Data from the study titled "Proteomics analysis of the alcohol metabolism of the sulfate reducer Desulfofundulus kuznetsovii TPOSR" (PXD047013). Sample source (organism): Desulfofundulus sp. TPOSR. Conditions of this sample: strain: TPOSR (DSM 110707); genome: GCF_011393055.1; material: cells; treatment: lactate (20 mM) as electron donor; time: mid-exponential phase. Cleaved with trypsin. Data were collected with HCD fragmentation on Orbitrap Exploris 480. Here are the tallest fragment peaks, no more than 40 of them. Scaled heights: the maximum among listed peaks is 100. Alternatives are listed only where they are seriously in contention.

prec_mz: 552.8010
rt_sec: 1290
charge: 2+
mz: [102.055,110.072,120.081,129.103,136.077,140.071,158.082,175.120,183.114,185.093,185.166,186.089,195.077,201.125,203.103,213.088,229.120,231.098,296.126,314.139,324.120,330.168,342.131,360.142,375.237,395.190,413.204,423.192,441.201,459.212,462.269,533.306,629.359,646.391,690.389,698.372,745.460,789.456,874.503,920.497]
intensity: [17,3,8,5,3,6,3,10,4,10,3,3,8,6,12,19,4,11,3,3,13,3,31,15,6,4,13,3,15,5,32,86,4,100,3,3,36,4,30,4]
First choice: ETEVLASSLR
Est. probability: 99%
Mods: none | Calculated monoisotopic mass: 1103.5823 Da | Mass error: +4.7 ppm | Explained intensity: 81% | Protein match: Methylene-tetrahydrofolate reductase C terminal (SAMN02745219_00965, A0A1M6DLW0) | Protein positions: 41-50 | Residues whose order the peaks leave open: E1-T2, S8-L9
Peak identities:
102.055,a1
175.120,y1
183.114,SL-H2O internal
201.125,SL internal
203.103,a2
213.088,b2-H2O
229.120,EV internal
231.098,b2
330.168,TEV internal
342.131,b3-H2O
360.142,b3
375.237,y3
441.201,b4-H2O
459.212,b4
462.269,y4
533.306,y5
629.359,y6-NH3
646.391,y6
745.460,y7
874.503,y8